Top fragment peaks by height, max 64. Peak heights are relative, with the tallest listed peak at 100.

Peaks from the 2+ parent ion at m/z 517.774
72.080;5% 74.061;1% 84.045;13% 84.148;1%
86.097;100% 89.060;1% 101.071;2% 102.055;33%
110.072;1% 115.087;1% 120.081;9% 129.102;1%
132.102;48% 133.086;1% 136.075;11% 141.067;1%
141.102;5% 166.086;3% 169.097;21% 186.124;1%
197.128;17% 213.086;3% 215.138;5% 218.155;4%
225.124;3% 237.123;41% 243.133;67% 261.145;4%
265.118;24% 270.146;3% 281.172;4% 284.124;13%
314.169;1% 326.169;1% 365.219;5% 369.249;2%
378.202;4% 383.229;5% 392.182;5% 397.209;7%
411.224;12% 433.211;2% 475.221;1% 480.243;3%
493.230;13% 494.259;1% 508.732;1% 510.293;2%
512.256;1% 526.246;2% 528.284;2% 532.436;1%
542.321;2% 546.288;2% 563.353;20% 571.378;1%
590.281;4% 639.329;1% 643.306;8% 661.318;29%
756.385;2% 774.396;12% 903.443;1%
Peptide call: TYLDPALEL (confidence 99%)
Mods: none
Chemical formula: C48H75N9O16
Calculated monoisotopic mass: 1033.5332 Da
Intensity explained: 81%
Bonds covered: 7 of 8
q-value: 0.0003
Species: Homo sapiens
Precursor neutral mass: 1033.533 Da
Ions assigned:
132.102 → y1+
261.145 → y2+
542.321 → y5+
265.118 → b2+
378.202 → b3+
493.230 → b4+
590.281 → b5+
661.318 → b6+
774.396 → b7+
903.443 → b8+
243.133 → y2-H2O+
639.329 → y6-H2O+
475.221 → b4-H2O+
643.306 → b6-H2O+
756.385 → b7-H2O+
74.061 → a1+
237.123 → a2+
141.102 → int. PA-CO
169.097 → int. PA
213.086 → int. DP
284.124 → int. DPA
314.169 → int. ALE
326.169 → int. LDP
392.182 → int. YLD
397.209 → int. LDPA
411.224 → int. PALE
84.045 → immonium E-H2O
86.097 → immonium L/I
102.055 → immonium E
136.075 → immonium Y

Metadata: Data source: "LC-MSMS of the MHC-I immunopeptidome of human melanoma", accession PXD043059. Organism: Homo sapiens. Recorded for this sample: extract: MHC class I immunoprecipitated peptides. A protease was not used on the sample before the peptides were measured. These spectra were measured on orbitrap.